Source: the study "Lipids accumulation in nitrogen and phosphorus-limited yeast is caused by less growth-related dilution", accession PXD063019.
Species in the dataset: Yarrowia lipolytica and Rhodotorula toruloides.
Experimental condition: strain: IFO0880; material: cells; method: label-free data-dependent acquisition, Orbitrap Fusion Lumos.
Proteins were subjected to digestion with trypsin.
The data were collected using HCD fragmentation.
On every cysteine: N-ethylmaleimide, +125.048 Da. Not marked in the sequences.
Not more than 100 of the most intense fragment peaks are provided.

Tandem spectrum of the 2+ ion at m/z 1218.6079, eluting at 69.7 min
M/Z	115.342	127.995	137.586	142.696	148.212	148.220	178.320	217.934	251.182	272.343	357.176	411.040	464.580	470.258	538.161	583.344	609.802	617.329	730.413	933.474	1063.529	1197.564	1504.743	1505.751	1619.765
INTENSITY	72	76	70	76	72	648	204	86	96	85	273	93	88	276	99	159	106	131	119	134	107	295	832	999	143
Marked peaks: 1197.564 [y13] | 1504.743 [y16] | 1619.765 [y17] | 357.176 [b3] | 470.258 [b4] | 583.344 [b5] | 730.413 [b6] | 1505.751 [y16 isotope]
Possible peptides: {"VQEIIFSDPPLPSSAASSSSTSTK": "90%"}
Modified residues: none
Matched intensity: 58%
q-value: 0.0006
Neutral mass: 2435.201 Da